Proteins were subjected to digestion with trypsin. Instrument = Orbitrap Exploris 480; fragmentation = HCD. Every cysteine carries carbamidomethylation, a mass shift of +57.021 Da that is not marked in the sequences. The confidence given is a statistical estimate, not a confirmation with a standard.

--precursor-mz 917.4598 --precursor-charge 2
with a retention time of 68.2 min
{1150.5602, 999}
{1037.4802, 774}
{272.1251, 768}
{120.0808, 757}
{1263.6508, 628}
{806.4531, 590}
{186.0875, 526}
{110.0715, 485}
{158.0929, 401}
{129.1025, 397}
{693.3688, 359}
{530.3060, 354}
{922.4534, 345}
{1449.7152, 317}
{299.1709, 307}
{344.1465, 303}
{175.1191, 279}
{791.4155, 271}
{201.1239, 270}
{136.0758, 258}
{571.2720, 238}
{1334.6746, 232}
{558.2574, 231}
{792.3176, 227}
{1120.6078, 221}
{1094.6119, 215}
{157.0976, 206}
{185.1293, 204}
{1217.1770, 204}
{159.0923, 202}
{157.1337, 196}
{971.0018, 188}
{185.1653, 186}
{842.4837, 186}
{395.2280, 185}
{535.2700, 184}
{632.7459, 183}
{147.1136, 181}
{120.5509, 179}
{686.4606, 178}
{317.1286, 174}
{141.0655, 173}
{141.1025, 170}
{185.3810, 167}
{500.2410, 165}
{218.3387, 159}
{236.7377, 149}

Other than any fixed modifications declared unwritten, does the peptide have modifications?
No, none to report.

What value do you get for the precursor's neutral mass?
The expression (m/z − 1.00728) × 2 evaluates to 1832.905 Da.

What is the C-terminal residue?
It is lysine (K).

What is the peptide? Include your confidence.
- GVDLDALLDMSTDELVK [very strong]

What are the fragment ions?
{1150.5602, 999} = y10
{1037.4802, 774} = y9
{272.1251, 768} = b3
{120.0808, 757} = ?
{1263.6508, 628} = y11
{806.4531, 590} = ?
{186.0875, 526} = ?
{110.0715, 485} = ?
{158.0929, 401} = ?
{129.1025, 397} = a2
{693.3688, 359} = ?
{530.3060, 354} = ?
{922.4534, 345} = y8
{1449.7152, 317} = y13
{299.1709, 307} = ?
{344.1465, 303} = int DLD
{175.1191, 279} = ?
{791.4155, 271} = y7
{201.1239, 270} = ?
{136.0758, 258} = ?
{571.2720, 238} = b6
{1334.6746, 232} = y12
{558.2574, 231} = ?
{792.3176, 227} = ?
{1120.6078, 221} = ?
{1094.6119, 215} = ?
{157.0976, 206} = b2
{185.1293, 204} = ?
{1217.1770, 204} = ?
{159.0923, 202} = ?
{157.1337, 196} = ?
{971.0018, 188} = ?
{185.1653, 186} = ?
{842.4837, 186} = ?
{395.2280, 185} = ?
{535.2700, 184} = ?
{632.7459, 183} = ?
{147.1136, 181} = y1
{120.5509, 179} = ?
{686.4606, 178} = ?
{317.1286, 174} = ?
{141.0655, 173} = ?
{141.1025, 170} = ?
{185.3810, 167} = ?
{500.2410, 165} = b5
{218.3387, 159} = ?
{236.7377, 149} = ?

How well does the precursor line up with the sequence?
The deviation from the calculated m/z of 917.4611 is -1.5 ppm.